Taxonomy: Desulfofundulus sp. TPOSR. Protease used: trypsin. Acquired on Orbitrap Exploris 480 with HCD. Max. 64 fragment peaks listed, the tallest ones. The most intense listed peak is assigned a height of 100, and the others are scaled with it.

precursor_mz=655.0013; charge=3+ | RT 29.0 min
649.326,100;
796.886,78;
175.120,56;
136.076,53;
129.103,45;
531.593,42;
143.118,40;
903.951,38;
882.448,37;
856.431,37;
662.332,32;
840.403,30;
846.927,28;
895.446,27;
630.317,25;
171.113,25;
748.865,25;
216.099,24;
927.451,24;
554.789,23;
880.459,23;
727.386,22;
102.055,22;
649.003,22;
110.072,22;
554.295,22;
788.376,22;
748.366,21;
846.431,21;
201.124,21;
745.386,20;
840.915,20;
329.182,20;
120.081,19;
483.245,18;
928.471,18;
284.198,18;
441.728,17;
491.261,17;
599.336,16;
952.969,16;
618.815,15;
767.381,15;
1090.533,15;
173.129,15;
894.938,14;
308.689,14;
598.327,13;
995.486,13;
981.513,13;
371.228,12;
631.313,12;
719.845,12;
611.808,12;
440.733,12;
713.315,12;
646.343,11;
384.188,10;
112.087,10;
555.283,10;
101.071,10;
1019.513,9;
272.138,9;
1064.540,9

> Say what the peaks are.
y(1)+ +R = 175.120; y(4)++ +VWR = 308.689; y(8)++ = 554.295; y(9)++ +E = 618.815; y(14)++ = 846.431; y(15)++ +D = 903.951; b(2)+ +RD = 272.138; b(6)+ = 598.327; b(7)+ +E = 727.386; b(8)+ +E = 856.431; b(9)+ +A = 927.451; b(10)+ +Y = 1090.533; b(15)++ = 894.938; y(4)-NH3+ = 599.336; y(7)-NH3+ = 1019.513; y(15)-NH3++ = 895.446; prec-H2O+++ = 649.003; prec-NH3+++ = 649.326; imm. Q = 101.071; imm. E = 102.055; imm. R-NH3 = 112.087; imm. Y = 136.076; y(14)++ 13C = 846.927

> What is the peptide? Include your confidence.
RDLGGVEEAYQEVWRR
How sure: almost certain
Also possible: none in contention

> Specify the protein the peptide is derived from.
Phosphoribosylaminoimidazole-succinocarboxamide synthase (purC, A0A1M6IVI9, Desulfofundulus thermosubterraneus), residues 216 to 231.

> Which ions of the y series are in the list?
y1, y4, y8, y9, y14 and y15.